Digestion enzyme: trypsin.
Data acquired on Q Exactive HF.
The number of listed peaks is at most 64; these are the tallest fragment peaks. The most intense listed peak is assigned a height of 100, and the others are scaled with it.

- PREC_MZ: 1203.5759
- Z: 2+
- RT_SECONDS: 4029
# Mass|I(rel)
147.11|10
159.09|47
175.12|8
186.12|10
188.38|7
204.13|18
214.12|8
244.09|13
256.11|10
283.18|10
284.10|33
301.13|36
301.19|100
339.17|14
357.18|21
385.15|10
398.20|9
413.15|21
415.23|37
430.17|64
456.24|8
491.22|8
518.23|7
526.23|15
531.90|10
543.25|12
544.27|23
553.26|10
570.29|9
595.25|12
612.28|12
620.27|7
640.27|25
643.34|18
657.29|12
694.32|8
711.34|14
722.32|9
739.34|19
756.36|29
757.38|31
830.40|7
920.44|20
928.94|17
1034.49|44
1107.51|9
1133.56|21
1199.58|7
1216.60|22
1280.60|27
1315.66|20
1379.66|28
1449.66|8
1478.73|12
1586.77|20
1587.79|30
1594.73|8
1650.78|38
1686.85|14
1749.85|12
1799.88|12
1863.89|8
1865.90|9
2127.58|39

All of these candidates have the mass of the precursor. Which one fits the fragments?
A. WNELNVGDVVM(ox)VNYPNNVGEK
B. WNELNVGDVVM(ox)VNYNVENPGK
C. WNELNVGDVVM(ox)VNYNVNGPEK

Pick B, WNELNVGDVVM(ox)VNYNVENPGK.

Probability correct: 99%
Fragment ions: 147.11 -> y1, 204.13 -> y2, 301.19 -> y3, 415.23 -> y4, 544.27 -> y5, 643.34 -> y6, 757.38 -> y7, 920.44 -> y8, 1034.49 -> y9, 1133.56 -> y10, 1280.60 -> y11, 1379.66 -> y12, 1478.73 -> y13, 1650.78 -> y15, 1749.85 -> y16, 1863.89 -> y17, 301.13 -> b2, 430.17 -> b3, 543.25 -> b4, 657.29 -> b5, 756.36 -> b6, 186.12 -> y2-H2O, 283.18 -> y3-H2O, 398.20 -> y4-NH3, 1216.60 -> y11-CH4SO, 1315.66 -> y12-CH4SO, 1586.77 -> y15-CH4SO, 1799.88 -> y17-CH4SO, 284.10 -> b2-NH3, 413.15 -> b3-NH3, 526.23 -> b4-NH3, 640.27 -> b5-NH3, 739.34 -> b6-NH3, 214.12 -> int(NV), 244.09 -> int(NE), 339.17 -> int(NEL-H2O), 357.18 -> int(NEL), 456.24 -> int(ELNV), 491.22 -> int(VNYN), 159.09 -> immonium W